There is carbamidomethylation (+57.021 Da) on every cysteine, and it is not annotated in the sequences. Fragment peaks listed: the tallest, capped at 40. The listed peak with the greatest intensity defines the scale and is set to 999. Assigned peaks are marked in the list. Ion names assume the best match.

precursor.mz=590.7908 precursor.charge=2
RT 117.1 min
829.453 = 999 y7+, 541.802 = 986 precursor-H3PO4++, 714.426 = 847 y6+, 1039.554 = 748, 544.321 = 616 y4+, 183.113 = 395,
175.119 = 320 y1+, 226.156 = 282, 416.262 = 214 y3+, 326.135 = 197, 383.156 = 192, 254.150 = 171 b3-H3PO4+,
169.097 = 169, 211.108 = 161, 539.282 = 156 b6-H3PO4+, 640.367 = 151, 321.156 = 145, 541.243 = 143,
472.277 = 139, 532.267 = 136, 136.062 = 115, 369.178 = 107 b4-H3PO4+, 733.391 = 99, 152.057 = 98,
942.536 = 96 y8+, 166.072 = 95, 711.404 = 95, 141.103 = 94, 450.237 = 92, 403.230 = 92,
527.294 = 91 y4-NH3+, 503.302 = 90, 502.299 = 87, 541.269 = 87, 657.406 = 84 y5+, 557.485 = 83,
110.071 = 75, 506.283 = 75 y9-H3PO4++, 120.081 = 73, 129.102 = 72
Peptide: AS[Phospho]LDGLQQLR (99%)
Monoisotopic mass: 1179.5649 Da
Precursor mass error: +1.8 ppm
Explained intensity: 53%
Bonds covered: 7 of 9
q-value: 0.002
Species: Mus musculus
Precursor neutral mass: 1179.567 Da

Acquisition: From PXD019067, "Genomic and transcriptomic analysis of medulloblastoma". The specimen is from Mus musculus. Recorded for this sample: material: cerebellar neural progenitor cells (primary culture); extract: phosphopeptides. Proteins were subjected to digestion with trypsin. The instrument in this experiment was LTQ Orbitrap Elite.